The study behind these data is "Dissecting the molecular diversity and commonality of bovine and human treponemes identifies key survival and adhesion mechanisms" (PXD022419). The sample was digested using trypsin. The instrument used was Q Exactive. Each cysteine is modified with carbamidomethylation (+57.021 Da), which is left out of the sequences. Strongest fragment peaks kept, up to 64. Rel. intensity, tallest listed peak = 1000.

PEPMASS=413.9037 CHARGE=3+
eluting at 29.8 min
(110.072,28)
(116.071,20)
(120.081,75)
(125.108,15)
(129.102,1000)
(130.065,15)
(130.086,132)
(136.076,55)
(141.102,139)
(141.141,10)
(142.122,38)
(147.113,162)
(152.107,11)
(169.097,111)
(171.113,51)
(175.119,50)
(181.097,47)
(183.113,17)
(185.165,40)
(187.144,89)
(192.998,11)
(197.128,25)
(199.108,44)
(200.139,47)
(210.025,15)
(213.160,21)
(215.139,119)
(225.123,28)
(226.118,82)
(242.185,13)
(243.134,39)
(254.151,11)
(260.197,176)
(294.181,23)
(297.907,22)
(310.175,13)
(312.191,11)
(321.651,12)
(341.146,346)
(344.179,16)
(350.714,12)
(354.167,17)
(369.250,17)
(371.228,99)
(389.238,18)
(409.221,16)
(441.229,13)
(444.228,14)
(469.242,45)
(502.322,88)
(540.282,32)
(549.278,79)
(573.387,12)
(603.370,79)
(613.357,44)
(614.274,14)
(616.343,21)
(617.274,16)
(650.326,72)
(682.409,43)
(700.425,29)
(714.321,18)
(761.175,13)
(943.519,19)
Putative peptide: AKPAGDPTIELK, confident, 99%
Modifications: none | Elemental formula: C55H94N14O18 | Cleavages seen: 8 of 11 | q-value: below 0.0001 | Protein match: Hsp70 family protein (FUT82_10925, A0A0B7GT10) | Location: 66-77 | Precursor neutral mass: 1238.689 Da | Stretches of unproven order: A1-K2, A4-D6
Marked peaks: 129.102 -> y1-18; 130.086 -> y1-17; 147.113 -> y1; 183.113 -> b2-17; 200.139 -> b2; 226.118 -> internal PAG; 242.185 -> y2-18; 260.197 -> y2; 294.181 -> internal PTI-18; 312.191 -> internal PTI; 341.146 -> internal PAGD; 344.179 -> internal TIE; 350.714 -> y6(2+); 371.228 -> y3-18; 389.238 -> y3; 502.322 -> y4; 540.282 -> b6; 603.370 -> y5; 682.409 -> y6-18; 700.425 -> y6; 943.519 -> y9